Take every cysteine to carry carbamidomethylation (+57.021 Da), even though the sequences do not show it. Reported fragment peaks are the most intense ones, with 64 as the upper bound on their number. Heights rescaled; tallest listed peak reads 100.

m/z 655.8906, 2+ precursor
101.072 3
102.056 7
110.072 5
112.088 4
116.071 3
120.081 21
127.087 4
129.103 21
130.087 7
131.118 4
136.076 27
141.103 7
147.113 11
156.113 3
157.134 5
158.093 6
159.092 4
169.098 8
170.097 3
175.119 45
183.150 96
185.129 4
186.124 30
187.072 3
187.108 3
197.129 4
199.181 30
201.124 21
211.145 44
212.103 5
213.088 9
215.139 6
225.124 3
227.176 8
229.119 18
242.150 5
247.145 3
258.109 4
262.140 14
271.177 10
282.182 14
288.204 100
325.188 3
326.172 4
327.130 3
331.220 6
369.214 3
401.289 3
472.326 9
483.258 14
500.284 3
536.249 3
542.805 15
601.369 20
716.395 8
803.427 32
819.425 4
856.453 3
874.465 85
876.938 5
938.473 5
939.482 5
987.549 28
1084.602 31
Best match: LLPLASDEALIR, almost certain, 99%
PTMs: none
Calculated monoisotopic mass: 1309.7606 Da
Precursor error: +4.6 ppm
Explained intensity: 66%
Protein: Alpha-1,4 glucan phosphorylase (PYGB, F6ZD04)
Residues: 522-533
Protein's organism: Equus caballus
Residues the ladder does not order: none
What each peak is: E immonium (102.056), R-NH3 immonium (112.088), int(LA-CO) (157.134), y1-NH3 (158.093), y1 (175.119), int(LP-CO) (183.150), int(LA) (185.129), a2 (199.181), int(LP) (211.145), b2 (227.176), y2-NH3 (271.177), int(PLA) (282.182), y2 (288.204), int(PLAS) (369.214), y3 (401.289), y4 (472.326), y10 2+ (542.805), y5 (601.369), y6 (716.395), y7 (803.427), y8-H2O (856.453), y8 (874.465), y9 (987.549), y10 (1084.602)

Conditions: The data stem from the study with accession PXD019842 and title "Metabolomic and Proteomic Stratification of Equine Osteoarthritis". The analysed material came from Equus caballus. Digestion enzyme: trypsin. What were the spectra measured on? Q Exactive.